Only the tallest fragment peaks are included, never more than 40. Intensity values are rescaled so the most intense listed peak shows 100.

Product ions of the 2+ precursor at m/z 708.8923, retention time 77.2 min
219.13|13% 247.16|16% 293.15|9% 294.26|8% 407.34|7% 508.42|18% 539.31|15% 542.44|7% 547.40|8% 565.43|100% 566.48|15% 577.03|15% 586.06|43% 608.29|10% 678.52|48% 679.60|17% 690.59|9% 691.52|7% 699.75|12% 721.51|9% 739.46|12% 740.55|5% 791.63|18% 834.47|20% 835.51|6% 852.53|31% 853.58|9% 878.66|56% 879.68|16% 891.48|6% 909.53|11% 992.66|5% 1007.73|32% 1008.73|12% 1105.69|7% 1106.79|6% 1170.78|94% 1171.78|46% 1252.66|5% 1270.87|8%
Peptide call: FVYESILGTLFK
Match probability: 99%
Other contenders: nothing close
PTMs: none
Molecular formula: C70H105N13O18
Error: -0.0 ppm
From protein: Proline racemase (A8DEZ8)
Protein's organism: Clostridioides difficile
Peak labels:
219.13: a2
247.16: b2
294.26: y2
407.34: y3
508.42: y4
539.31: b4
547.40: y5-H2O
565.43: y5
566.48: y5 13C
577.03: y10-H2O 2+
586.06: y10 2+
608.29: b5-H2O
678.52: y6
679.60: y6 13C
699.75: p-H2O 2+
721.51: b6-H2O
739.46: b6
740.55: b6 13C
791.63: y7
834.47: b7-H2O
835.51: b7-H2O 13C
852.53: b7
853.58: b7 13C
878.66: y8
879.68: y8 13C
891.48: b8-H2O
909.53: b8
992.66: b9-H2O
1007.73: y9
1008.73: y9 13C
1105.69: b10-H2O
1106.79: b10-H2O 13C
1170.78: y10
1171.78: y10 13C
1252.66: b11-H2O
1270.87: b11

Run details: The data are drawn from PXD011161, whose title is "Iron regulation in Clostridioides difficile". The sample was obtained from Clostridioides difficile 050-P50-2011. Conditions of this sample: material: cells (cytoplasmic proteome); genotype: wild type; treatment: high iron; dose: 15 µM iron; time: exponential growth phase; medium: Clostridium difficile minimal medium (CDMM). Cleaved with trypsin. The instrument in this experiment was LTQ Orbitrap Elite; ions were fragmented by CID. Low-resolution MS/MS; allow 0.5 m/z on fragment masses.